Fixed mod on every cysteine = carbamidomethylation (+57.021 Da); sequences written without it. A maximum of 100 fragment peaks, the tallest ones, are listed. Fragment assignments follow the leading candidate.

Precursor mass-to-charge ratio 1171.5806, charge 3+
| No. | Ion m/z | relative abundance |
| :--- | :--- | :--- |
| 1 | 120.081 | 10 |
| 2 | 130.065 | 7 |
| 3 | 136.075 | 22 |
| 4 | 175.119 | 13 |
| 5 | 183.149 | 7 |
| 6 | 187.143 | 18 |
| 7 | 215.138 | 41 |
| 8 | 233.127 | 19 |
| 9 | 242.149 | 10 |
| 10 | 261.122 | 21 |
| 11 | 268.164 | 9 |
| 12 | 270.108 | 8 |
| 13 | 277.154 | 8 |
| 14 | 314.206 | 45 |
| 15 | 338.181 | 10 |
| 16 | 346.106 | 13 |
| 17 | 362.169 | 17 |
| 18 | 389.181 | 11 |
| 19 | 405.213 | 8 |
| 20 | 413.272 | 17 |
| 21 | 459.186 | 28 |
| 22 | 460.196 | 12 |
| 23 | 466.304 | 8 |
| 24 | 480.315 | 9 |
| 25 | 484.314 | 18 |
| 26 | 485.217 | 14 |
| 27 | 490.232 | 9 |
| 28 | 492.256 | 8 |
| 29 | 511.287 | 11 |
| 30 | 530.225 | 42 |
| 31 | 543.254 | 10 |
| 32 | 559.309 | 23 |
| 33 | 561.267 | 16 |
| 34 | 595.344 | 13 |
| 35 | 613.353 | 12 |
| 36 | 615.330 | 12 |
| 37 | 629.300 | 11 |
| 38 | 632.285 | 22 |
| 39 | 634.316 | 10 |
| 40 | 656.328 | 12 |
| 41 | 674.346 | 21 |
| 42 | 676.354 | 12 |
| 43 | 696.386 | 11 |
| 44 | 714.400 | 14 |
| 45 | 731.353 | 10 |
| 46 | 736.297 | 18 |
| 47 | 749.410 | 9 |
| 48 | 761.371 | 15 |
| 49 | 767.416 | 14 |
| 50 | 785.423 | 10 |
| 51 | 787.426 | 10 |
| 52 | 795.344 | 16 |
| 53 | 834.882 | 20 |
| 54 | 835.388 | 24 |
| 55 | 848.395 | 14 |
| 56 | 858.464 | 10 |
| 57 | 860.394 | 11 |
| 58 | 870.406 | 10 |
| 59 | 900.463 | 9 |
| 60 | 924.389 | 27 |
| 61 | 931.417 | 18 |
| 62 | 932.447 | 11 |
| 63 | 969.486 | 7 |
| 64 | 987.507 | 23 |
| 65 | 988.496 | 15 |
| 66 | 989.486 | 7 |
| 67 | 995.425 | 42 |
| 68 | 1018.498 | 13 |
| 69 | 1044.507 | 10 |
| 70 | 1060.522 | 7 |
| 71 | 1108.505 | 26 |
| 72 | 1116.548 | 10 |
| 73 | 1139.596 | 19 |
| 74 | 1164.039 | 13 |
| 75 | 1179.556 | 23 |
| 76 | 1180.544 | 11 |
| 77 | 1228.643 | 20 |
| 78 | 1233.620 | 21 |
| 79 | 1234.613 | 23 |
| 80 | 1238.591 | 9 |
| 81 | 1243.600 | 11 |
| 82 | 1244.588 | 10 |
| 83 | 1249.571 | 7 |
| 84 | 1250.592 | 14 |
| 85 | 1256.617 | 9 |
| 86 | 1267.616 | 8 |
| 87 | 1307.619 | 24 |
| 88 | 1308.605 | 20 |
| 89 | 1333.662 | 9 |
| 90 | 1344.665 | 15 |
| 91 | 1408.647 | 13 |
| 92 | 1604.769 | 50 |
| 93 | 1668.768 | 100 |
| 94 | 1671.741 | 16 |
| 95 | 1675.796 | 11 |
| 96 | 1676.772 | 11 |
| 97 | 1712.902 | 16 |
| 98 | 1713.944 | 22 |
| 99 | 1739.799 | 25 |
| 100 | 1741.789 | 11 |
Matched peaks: 175.119 -> y1, 338.181 -> y2, 485.217 -> y3, 632.285 -> y4, 795.344 -> y5, 924.389 -> y6, 995.425 -> y7, 1108.505 -> y8, 1179.556 -> y9, 1250.592 -> y10, 1307.619 -> y11, 1408.647 -> y12, 1668.768 -> y14, 834.882 -> y14²⁺, 1739.799 -> y15, 870.406 -> y15²⁺, 215.138 -> b2, 314.206 -> b3, 413.272 -> b4, 484.314 -> b5, 613.353 -> b6, 714.400 -> b7, 900.463 -> b9, 987.507 -> b10, 1256.617 -> b13, 731.353 -> y5-CH4SO, 860.394 -> y6-CH4SO, 1044.507 -> y8-CH4SO, 1243.600 -> y11-CH4SO, 1604.769 -> y14-CH4SO, 1675.796 -> y15-CH4SO, 466.304 -> b5-H2O, 595.344 -> b6-H2O, 696.386 -> b7-H2O, 767.416 -> b8-H2O, 969.486 -> b10-H2O, 187.143 -> a2, 1228.643 -> a13, 233.127 -> PY-CO internal, 242.149 -> LQ internal, 261.122 -> PY internal, 277.154 -> YL internal, 362.169 -> PYT internal, 405.213 -> LQY internal, 490.232 -> PYTGA internal, 511.287 -> PATLQ internal, 561.267 -> PYTGAA internal, 674.346 -> PATLQY internal, 120.081 -> imm F, 136.075 -> imm Y, 835.388 -> y14²⁺+i
Interpretation: TIVVAETADSPATLQYLAPYTGAALAEYFM[Oxidation]YR
ID confidence: almost certain
Chemical formula: C161H242N36O50S
Precursor error: -0.6 ppm
Intensity explained: 60%
Cleavages seen: 23 of 31
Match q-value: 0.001
Protein match: ATP synthase subunit alpha, chloroplastic (atpA, P56757)
Location: 222-253
Taxon: Arabidopsis thaliana
Termini: one end was not made by the enzyme
Stretches of unproven order: T1-I2, A8-D9, P11-T13, L14-L17, P19-Y20

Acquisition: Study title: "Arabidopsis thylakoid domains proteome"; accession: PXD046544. The sample derives from Arabidopsis thaliana. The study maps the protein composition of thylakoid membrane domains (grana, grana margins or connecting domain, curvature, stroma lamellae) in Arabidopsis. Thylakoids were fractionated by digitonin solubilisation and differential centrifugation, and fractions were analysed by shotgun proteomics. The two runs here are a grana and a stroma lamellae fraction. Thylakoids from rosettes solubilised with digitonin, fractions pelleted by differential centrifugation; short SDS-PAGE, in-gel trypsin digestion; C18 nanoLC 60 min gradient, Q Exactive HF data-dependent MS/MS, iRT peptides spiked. Cleaved with trypsin. Ion dissociation was performed by HCD.